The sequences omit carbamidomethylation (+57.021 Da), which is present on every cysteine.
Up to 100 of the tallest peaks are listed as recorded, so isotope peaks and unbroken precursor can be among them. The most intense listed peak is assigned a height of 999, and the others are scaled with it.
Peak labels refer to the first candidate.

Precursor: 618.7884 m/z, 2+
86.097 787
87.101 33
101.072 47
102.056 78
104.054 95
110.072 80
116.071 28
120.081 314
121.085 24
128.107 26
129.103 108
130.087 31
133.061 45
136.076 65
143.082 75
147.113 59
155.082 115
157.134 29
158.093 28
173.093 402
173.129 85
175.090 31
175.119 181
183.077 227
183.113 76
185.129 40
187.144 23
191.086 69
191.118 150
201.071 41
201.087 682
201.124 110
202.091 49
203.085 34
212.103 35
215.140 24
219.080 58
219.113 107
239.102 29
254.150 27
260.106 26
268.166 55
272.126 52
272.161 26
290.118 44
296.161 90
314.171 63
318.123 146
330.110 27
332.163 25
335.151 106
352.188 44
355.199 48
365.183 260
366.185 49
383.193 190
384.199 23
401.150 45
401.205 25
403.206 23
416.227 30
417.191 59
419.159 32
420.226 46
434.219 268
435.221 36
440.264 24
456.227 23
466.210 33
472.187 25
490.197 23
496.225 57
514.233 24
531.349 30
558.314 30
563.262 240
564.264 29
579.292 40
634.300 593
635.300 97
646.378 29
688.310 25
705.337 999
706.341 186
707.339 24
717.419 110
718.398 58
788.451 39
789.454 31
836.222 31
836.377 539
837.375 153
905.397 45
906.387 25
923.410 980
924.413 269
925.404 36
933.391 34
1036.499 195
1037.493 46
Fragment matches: 175.119 [y1 +R], 335.151 [y2 +C], 434.219 [y3 +V], 563.262 [y4 +E], 634.300 [y5 +A], 705.337 [y6 +A], 836.377 [y7 +M], 923.410 [y8 +S], 1036.499 [y9 +L], 201.087 [b2 +EA], 314.171 [b3 +L], 401.205 [b4 +S], 158.093 [y1-NH3], 318.123 [y2-NH3], 417.191 [y3-NH3], 688.310 [y6-NH3], 905.397 [y8-H2O], 906.387 [y8-NH3], 183.077 [b2-H2O], 296.161 [b3-H2O], 383.193 [b4-H2O], 514.233 [b5-H2O], 102.056 [a1], 173.093 [a2], 143.082 [int. AA], 157.134 [int. AL-CO], 173.129 [int. LS-CO], 175.090 [int. MA-CO], 183.113 [int. LS-H2O], 185.129 [int. AL], 191.086 [int. SM-CO], 201.071 [int. SM-H2O], 201.124 [int. LS], 203.085 [int. MA], 219.080 [int. SM], 254.150 [int. ALS-H2O], 260.106 [int. VC], 272.126 [int. AAE], 272.161 [int. ALS], 290.118 [int. SMA], 332.163 [int. LSM], 86.097 [imm(L/I)], 104.054 [imm(M)], 87.101 [imm(L/I) 13C], 202.091 [b2 13C], 384.199 [b4-H2O 13C], 435.221 [y3 13C], 564.264 [y4 13C], 635.300 [y5 13C], 706.341 [y6 13C], 707.339 [y6 13C2], 837.375 [y7 13C], 924.413 [y8 13C], 1037.493 [y9 13C]
Interpretation: EALSMAAEVCR (very strong, 99%)
Molecular formula: C49H85N15O18S2 | Share of listed intensity explained: 77% | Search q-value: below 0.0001 | Residues whose order the peaks leave open: E1-A2

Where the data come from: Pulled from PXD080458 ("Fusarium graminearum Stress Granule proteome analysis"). The sample comes from Fusarium graminearum. The sample: extract: stress granule-enriched fraction. Proteins were proteolysed with trypsin. Instrument | Q Exactive.